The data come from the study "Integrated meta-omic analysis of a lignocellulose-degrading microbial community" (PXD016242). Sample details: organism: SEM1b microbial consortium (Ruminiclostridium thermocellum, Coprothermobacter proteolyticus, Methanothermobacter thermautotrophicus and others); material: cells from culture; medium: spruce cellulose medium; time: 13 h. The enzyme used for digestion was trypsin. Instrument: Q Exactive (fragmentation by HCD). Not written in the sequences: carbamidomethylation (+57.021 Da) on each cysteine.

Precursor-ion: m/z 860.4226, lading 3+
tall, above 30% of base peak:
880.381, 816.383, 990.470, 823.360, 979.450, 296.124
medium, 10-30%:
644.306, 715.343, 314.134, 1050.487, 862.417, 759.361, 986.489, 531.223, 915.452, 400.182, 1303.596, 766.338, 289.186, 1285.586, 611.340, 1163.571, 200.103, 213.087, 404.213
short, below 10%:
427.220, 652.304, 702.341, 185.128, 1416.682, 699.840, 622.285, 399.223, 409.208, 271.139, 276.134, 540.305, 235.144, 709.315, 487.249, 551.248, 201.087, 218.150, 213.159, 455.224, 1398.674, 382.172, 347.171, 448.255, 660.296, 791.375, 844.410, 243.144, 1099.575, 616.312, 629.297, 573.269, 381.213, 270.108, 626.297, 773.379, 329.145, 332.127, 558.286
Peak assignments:
- y2 +AK, 218.150
- y3 +A, 289.186
- y4 +D, 404.213
- y5 +M[+15.9949], 551.248
- y6 +A, 622.285
- y7 +S, 709.315
- y8 +G, 766.338
- y9 +G, 823.360
- y10 +G, 880.381
- y11 +V, 979.450
- y12 +A, 1050.487
- y13 +I, 1163.571
- b3 +AGA, 200.103
- b4 +A, 271.139
- b5 +E, 400.182
- b6 +M, 531.223
- b7 +L, 644.306
- b8 +A, 715.343
- b9 +F, 862.417
- b10 +Q, 990.470
- b13 +PDT, 1303.596
- b14 +I, 1416.682
- y5-CH4SO, 487.249
- y6-CH4SO, 558.286
- y8-CH4SO, 702.341
- y9-CH4SO, 759.361
- y10-CH4SO, 816.383
- y11-CH4SO, 915.452
- y12-CH4SO, 986.489
- y13-CH4SO, 1099.575
- b5-H2O, 382.172
- b7-H2O, 626.297
- b13-H2O, 1285.586
- b14-H2O, 1398.674
- a4, 243.144
- a7, 616.312
- internal LA, 185.128
- internal AE, 201.087
- internal PD, 213.087
- internal FQ, 276.134
- internal PDT-H2O, 296.124
- internal PDT, 314.134
- internal GAAE, 329.145
- internal AEM, 332.127
- internal AFQ, 347.171
- internal PDTI, 427.220
- internal PDTII, 540.305
- internal PDTIIA, 611.340
Top candidate: AGAAEMLAFQPDTIIAVGGGSAM[+15.9949]DAAK [0.99]
Formula: C110H179N29O38S2
Matched intensity: 88%
Cleavages seen: 21 of 26
Protein: Aldehyde-alcohol dehydrogenase (Cthe_0423, A3DCI2)
Protein positions: 534-560
Protein's organism: Acetivibrio thermocellus